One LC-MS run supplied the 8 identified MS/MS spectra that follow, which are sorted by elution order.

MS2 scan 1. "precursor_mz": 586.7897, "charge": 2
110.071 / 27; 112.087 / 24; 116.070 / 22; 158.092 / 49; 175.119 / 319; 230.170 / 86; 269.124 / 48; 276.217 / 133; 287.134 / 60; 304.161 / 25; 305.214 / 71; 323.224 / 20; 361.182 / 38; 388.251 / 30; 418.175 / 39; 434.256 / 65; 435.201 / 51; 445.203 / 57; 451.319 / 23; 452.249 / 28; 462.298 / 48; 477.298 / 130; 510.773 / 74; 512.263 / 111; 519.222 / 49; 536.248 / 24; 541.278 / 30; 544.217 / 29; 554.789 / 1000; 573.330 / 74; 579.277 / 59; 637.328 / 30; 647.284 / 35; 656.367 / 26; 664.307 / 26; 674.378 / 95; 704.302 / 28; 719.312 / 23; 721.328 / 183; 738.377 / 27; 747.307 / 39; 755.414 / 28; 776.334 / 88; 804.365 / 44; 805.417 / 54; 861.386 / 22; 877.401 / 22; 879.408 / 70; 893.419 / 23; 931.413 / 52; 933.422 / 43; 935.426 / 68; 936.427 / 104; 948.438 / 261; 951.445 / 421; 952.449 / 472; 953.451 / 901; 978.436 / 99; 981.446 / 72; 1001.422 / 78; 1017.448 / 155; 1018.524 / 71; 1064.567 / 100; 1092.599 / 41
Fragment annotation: y1 (175.119); y2 (304.161); y3 (435.201); y4 (536.248); y5 (664.307); y6 (721.328); b1 (452.249); b3 (637.328); b4 (738.377); y1-NH3 (158.092); y2-NH3 (287.134); y3-NH3 (418.175); y4-NH3 (519.222); y5-NH3 (647.284); y6-NH3 (704.302); b3-CH4SO (573.330); b4-CH4SO (674.378); b5-CH4SO (805.417); precursor-CH4SO++ (554.789); Imm-R-NH3 (112.087); intact tag (305.214)
Peptide candidates:
1. (tmtpro)-M(ox)GQTMER (0.99)
Monoisotopic mass: 1171.5650 Da
Precursor mass error: -0.1 ppm
Protein: Heterogeneous nuclear ribonucleoprotein M (Hnrnpm, Q9D0E1)
Order taken from the database: none

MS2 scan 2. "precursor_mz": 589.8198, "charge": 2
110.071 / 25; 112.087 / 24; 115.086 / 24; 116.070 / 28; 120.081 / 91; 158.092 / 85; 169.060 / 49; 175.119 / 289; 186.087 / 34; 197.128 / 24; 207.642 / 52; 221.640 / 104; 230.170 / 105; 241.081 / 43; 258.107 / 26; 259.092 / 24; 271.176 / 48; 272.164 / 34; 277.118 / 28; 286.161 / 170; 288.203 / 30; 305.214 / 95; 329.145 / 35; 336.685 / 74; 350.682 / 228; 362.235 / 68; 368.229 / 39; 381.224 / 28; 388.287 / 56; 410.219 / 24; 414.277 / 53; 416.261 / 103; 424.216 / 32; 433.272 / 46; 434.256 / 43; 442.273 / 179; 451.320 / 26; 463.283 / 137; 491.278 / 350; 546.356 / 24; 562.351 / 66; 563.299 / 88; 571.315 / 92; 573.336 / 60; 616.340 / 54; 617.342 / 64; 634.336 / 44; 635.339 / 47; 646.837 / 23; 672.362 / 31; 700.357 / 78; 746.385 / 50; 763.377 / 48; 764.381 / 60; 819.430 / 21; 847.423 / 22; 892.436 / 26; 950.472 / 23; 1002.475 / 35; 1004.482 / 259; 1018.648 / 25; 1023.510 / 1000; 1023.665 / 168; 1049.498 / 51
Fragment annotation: y1 (175.119); y2 (288.203); y3 (416.261); y5 (616.340); b1 (434.256); b2 (563.299); b3 (634.336); b4 (763.377); y1-NH3 (158.092); y2-NH3 (271.176); Imm-R-NH3 (112.087); intact tag (305.214)
Peptide candidates:
1. (tmtpro)-EEAEQIR (0.98)
Monoisotopic mass: 1177.6264 Da
Precursor mass error: -1.1 ppm
Order taken from the database: none

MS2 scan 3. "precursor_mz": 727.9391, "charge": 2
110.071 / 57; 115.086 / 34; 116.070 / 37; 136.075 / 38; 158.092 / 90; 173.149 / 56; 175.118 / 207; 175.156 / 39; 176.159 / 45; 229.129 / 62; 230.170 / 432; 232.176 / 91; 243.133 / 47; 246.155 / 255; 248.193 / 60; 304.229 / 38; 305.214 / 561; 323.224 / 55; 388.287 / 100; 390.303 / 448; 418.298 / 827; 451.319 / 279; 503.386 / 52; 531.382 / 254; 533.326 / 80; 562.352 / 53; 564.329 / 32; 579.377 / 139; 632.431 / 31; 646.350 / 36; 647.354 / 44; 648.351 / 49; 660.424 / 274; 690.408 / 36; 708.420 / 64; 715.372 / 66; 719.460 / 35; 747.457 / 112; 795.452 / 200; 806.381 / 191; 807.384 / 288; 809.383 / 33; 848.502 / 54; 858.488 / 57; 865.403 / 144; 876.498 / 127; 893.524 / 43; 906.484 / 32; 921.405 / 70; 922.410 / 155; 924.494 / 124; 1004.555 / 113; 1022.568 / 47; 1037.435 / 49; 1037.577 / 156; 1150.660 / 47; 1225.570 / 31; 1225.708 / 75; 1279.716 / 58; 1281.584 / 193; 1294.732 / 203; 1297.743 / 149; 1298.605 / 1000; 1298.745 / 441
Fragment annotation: y1 (451.319); y2 (579.377); y3 (708.420); y4 (795.452); y5 (924.494); y6 (1037.577); b1 (418.298); b2 (531.382); b3 (660.424); b4 (747.457); b5 (876.498); b6 (1004.555); y2-NH3 (562.352); y3-H2O (690.408); y5-H2O (906.484); b5-H2O (858.488); a1 (390.303); a2 (503.386); a3 (632.431); a4 (719.460); a5 (848.502); intact tag (305.214)
Peptide candidates:
1. (tmtpro)-IIESEQK(tmtpro) (0.99)
Monoisotopic mass: 1453.8637 Da
Precursor mass error: -0.1 ppm
Protein: Cytospin-A (Specc1l, Q2KN98)
Order taken from the database: none

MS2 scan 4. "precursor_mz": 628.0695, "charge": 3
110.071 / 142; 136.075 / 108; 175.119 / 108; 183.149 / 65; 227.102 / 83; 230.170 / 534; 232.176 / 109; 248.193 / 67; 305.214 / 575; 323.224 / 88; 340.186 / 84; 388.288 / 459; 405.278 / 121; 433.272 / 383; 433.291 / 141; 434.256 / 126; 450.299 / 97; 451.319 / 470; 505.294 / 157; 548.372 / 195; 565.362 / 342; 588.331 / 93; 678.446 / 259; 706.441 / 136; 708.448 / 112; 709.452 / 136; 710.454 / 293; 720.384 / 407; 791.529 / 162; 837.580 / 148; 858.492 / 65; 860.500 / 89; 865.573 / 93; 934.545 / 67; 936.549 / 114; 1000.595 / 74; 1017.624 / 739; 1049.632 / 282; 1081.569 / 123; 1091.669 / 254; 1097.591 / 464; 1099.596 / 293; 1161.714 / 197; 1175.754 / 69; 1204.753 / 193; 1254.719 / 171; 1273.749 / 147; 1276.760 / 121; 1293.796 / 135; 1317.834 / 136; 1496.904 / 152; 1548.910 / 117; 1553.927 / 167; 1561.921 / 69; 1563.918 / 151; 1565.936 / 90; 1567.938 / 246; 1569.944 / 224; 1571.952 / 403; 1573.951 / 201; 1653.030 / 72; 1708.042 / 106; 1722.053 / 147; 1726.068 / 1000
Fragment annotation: y1 (451.319); y2 (565.362); y3 (678.446); y4 (791.529); y6 (1017.624); b1 (433.272); b2 (865.573); b2++ (433.291); b4 (1091.669); b5 (1204.753); b6 (1317.834); y6-NH3 (1000.595); a1 (405.278); a2 (837.580); int(PEL) (340.186); intact tag (305.214)
Peptide candidates:
1. (tmtpro)-QK(tmtpro)PELLNK(tmtpro) (0.99)
Monoisotopic mass: 1881.1869 Da
Precursor mass error: -0.1 ppm
Order taken from the database: P3-E4

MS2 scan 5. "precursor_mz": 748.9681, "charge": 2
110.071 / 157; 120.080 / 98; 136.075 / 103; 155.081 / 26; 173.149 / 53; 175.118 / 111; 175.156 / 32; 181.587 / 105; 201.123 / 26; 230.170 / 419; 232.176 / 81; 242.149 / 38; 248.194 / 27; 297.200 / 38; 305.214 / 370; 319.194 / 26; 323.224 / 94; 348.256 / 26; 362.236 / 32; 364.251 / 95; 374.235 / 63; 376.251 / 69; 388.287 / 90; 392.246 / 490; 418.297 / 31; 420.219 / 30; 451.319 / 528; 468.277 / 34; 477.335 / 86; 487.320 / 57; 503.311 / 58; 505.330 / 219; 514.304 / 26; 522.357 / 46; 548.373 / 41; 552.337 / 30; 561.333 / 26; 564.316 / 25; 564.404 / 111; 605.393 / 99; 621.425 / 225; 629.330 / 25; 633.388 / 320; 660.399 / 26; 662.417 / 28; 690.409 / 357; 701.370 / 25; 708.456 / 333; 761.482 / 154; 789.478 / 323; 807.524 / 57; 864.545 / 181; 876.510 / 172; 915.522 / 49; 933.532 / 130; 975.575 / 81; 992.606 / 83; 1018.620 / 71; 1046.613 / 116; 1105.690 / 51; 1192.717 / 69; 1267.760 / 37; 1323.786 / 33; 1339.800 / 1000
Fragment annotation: y1 (451.319); y2 (564.404); y3 (621.425); y4 (708.456); y5 (807.524); y6 (864.545); y7 (992.606); y8 (1105.690); b1 (392.246); b2 (505.330); b3 (633.388); b4 (690.409); b5 (789.478); b6 (876.510); b7 (933.532); b8 (1046.613); y7-NH3 (975.575); b2-H2O (487.320); b7-H2O (915.522); a1 (364.251); a2 (477.335); a3 (605.393); a4 (662.417); a5 (761.482); a8 (1018.620); int(LQ) (242.149); intact tag (305.214)
Peptide candidates:
1. (tmtpro)-SLQGVSGLK(tmtpro) (0.99)
Monoisotopic mass: 1495.9219 Da
Precursor mass error: -0.2 ppm
Protein: Serine palmitoyltransferase 1 (Sptlc1, O35704)
Order taken from the database: none

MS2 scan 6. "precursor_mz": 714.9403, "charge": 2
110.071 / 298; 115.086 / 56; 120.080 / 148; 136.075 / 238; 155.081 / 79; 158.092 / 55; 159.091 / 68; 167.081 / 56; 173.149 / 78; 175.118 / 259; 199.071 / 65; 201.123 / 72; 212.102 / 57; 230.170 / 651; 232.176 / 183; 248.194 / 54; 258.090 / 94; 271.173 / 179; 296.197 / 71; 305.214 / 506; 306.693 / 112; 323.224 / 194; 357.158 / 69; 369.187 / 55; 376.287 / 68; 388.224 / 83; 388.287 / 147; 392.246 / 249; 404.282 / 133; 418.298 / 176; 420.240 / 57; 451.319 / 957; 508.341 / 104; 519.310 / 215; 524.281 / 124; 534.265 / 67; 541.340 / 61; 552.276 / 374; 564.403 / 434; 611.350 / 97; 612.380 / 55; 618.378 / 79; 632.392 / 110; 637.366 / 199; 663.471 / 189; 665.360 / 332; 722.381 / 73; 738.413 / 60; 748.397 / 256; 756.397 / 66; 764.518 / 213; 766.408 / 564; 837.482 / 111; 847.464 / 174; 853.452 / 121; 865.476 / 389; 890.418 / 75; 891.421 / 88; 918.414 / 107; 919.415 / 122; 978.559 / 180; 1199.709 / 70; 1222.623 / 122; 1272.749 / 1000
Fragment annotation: y1 (451.319); y2 (564.403); y3 (663.471); y4 (764.518); b1 (392.246); b2 (552.276); b3 (665.360); b4 (766.408); b5 (865.476); b6 (978.559); b2-H2O (534.265); b4-H2O (748.397); b5-H2O (847.464); a2 (524.281); a3 (637.366); a4 (738.413); a5 (837.482); intact tag (305.214)
Peptide candidates:
1. (tmtpro)-SC(cam)ITVLK(tmtpro) (0.99)
Monoisotopic mass: 1427.8667 Da
Precursor mass error: -0.5 ppm
Protein: E3 ubiquitin-protein ligase TRIM47 (Trim47, Q8C0E3)
Order taken from the database: none

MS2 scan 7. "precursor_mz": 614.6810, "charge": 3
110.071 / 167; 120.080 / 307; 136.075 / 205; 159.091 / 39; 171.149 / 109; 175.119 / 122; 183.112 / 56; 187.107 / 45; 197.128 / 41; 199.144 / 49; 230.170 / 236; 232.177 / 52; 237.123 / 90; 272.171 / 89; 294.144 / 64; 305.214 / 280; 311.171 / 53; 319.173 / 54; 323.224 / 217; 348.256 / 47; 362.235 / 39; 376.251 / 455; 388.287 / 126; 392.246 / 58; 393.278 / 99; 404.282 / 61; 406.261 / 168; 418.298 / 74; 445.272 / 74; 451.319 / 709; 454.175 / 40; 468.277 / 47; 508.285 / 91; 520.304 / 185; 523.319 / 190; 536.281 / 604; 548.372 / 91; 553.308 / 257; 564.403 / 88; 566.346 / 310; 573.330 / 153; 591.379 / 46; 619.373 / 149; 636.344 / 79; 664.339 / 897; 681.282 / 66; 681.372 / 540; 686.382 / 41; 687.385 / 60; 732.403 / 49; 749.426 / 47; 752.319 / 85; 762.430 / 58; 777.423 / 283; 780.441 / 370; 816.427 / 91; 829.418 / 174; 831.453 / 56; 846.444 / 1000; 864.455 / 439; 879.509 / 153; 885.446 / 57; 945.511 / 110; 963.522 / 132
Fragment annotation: y1 (451.319); y2 (566.346); y3 (681.372); y4 (780.441); y5 (879.509); b1 (376.251); b2 (536.281); b3 (664.339); b4 (777.423); b5 (864.455); b6 (963.522); y4-H2O (762.430); b5-H2O (846.444); b6-H2O (945.511); a1 (348.256); a2 (508.285); a3 (636.344); a4 (749.426); int(VV-CO) (171.149); int(SV) (187.107); int(VV) (199.144); intact tag (305.214)
Peptide candidates:
1. (tmtpro)-AC(cam)QLSVVVDDK(tmtpro) (0.99)
Monoisotopic mass: 1841.0214 Da
Precursor mass error: -0.1 ppm
Protein: DNA (cytosine-5)-methyltransferase 1 (Dnmt1, P13864)
Order taken from the database: none

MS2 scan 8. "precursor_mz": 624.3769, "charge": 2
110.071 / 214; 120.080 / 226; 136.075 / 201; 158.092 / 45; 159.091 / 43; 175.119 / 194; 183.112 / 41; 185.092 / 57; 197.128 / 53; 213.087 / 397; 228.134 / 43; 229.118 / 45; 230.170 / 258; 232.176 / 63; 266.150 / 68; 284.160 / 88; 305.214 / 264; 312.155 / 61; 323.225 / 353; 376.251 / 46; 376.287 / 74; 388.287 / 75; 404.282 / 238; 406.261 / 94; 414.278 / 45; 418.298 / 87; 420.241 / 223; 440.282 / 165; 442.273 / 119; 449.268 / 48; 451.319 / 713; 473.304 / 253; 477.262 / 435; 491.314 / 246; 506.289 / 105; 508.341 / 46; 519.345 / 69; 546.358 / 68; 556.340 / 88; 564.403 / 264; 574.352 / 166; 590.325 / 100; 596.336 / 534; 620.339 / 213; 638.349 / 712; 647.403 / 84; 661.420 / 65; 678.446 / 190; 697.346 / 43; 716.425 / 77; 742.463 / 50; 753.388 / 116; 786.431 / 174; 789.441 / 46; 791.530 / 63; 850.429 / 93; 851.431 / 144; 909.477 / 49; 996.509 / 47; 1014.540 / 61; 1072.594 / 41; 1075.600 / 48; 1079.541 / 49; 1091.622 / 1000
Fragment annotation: y1 (175.119); y6 (742.463); b2 (506.289); b4 (716.425); y1-NH3 (158.092); y7-NH3++ (420.241); intact tag (305.214)
Peptide candidates:
1. (tmtpro)-SNPLILMR (0.90)
Monoisotopic mass: 1246.7392 Da
Precursor mass error: +0.0 ppm
Protein: Tyrosine-protein kinase transmembrane receptor ROR2 (Ror2, Q9Z138)
Order taken from the database: S1-N2, P3-L4, I5-M7

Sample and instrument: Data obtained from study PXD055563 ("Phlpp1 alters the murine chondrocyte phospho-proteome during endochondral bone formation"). Sample origin: Mus musculus. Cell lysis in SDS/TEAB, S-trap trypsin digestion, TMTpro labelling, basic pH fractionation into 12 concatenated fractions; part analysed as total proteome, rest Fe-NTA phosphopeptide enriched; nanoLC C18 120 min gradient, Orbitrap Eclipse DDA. Experimental condition: material: chondrocytes; extract: total protein (unenriched); fraction: 03. The peptides result from digestion with trypsin.